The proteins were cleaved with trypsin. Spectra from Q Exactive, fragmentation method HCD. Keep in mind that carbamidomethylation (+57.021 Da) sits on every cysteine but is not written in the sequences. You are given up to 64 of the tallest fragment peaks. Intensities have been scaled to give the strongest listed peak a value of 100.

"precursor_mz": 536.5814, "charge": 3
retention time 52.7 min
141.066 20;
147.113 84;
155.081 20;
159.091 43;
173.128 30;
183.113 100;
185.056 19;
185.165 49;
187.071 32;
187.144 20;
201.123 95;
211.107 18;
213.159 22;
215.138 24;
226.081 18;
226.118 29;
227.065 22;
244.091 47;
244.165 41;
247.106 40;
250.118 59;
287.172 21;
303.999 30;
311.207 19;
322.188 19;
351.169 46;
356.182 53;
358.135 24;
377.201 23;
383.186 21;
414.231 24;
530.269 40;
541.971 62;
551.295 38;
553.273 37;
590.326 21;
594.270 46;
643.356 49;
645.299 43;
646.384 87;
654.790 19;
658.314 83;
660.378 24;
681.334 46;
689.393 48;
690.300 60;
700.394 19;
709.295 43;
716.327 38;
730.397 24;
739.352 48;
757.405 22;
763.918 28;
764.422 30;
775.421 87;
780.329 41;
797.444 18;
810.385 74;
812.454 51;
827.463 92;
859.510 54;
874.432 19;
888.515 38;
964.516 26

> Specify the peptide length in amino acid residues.
The peptide has 14 residues.

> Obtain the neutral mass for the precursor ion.
Take the m/z, subtract 1.00728, multiply what remains by 3, and you get 1606.722 Da.

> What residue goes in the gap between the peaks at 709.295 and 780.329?
Peak-to-peak difference 71.034; matches alanine (A), residue mass 71.037.

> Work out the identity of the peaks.
147.113 y1 +K
351.169 y3 +GM[Oxidation]
594.270 y5 +GW
709.295 y6 +D
780.329 y7 +A
654.790 y11(2+)
690.300 y12(2+) +A
287.172 y3-64
530.269 y5-64
645.299 y6-64
658.314 y12-64(2+)
211.107 b2-18
553.273 b5-18
739.352 b6-18
810.385 b7-18
201.123 a2
244.091 ADG internal
159.091 imm. W

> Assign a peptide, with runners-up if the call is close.
EVADRWAADGWGM[Oxidation]K
Assignment confidence: 0.99

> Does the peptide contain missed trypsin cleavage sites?
Yes, 1: after R5.